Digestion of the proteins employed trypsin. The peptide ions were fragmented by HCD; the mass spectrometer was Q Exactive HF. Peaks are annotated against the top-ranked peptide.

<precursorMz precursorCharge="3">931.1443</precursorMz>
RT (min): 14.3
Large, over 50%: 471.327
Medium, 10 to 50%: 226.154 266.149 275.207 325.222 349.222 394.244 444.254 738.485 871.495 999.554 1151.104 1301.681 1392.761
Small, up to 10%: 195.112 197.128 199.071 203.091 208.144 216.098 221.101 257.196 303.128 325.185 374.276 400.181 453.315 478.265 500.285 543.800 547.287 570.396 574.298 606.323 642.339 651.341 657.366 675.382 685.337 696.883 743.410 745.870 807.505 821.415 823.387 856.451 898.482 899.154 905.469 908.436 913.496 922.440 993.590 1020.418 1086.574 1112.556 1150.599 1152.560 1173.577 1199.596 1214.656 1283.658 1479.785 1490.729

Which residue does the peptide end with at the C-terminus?
It is lysine (K).

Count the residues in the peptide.
It contains 26 residues.

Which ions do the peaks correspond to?
275.207 = y2+ | 374.276 = y3+ | 471.327 = y4+ | 570.396 = y5+ | 738.485 = y7+ | 905.469 = y8+ | 1490.729 = y13+ | 745.870 = y13++ | 1199.596 = y22++ | 1283.658 = y24++ | 226.154 = b2+ | 394.244 = b4+ | 675.382 = b7+ | 871.495 = b9+ | 999.554 = b10+ | 500.285 = b10++ | 1086.574 = b11+ | 543.800 = b11++ | 1214.656 = b12+ | 1301.681 = b13+ | 651.341 = b13++ | 257.196 = y2-H2O+ | 453.315 = y4-H2O+ | 807.505 = y8-H3PO4+ | 993.590 = y9-H3PO4+ | 1392.761 = y13-H3PO4+ | 696.883 = y13-H3PO4++ | 1479.785 = y14-H3PO4+ | 1150.599 = y22-H3PO4++ | 208.144 = b2-H2O+ | 657.366 = b7-H2O+ | 642.339 = b13-H2O++ | 898.482 = precursor-H3PO4+++ | 195.112 = internal PP | 197.128 = internal PV | 216.098 = internal QS | 266.149 = internal PPA | 303.128 = internal SQS | 325.185 = internal PVQ | 325.222 = internal PVK | 400.181 = internal SQSP | 478.265 = internal PPSPV | 547.287 = internal PPAPPS | 606.323 = internal PPSPVQ | 1151.104 = y22-H3PO4++ 13C

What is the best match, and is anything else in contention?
{"KPPAPPSPVQSQSPSTNWS(+79.97)PAVPVKK": 0.99}

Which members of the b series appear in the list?
b2, b4, b7, b9, b10, b11, b12 and b13.

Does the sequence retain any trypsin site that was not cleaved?
missed=1; after K25.

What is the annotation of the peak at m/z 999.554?
At m/z 999.554 the ion is b10+, which denotes the first 10 residues (KPPAPPSPVQ), charge 1+.

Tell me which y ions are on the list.
y2, y3, y4, y5, y7, y8, y13, y22 and y24.